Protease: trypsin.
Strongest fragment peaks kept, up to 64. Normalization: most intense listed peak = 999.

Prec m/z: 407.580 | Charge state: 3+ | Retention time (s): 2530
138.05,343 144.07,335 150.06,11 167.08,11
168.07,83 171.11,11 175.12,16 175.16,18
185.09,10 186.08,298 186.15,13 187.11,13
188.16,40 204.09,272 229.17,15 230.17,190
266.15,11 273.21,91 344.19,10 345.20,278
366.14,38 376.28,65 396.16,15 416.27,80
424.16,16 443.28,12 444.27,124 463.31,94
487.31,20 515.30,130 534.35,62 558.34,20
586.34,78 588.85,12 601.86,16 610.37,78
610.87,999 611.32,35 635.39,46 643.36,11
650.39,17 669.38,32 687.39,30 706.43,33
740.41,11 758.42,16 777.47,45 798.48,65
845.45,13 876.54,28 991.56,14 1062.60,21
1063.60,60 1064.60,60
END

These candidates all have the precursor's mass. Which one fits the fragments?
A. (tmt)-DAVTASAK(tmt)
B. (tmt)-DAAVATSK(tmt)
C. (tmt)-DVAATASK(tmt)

C
The counts of b and y ions that match are 8 for A, 8 for B and 14 for C.

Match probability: 99%
Ion assignments: 230.17 = cleaved tag; 345.20 = b1; 376.28 = y1; 416.27 = a2; 444.27 = b2; 463.31 = y2; 487.31 = a3; 515.30 = b3; 534.35 = y3; 558.34 = a4; 586.34 = b4; 610.87 = precursor²⁺; 635.39 = y4; 669.38 = b5-H2O; 687.39 = b5; 706.43 = y5; 740.41 = b6-H2O; 758.42 = b6; 777.47 = y6; 845.45 = b7; 876.54 = y7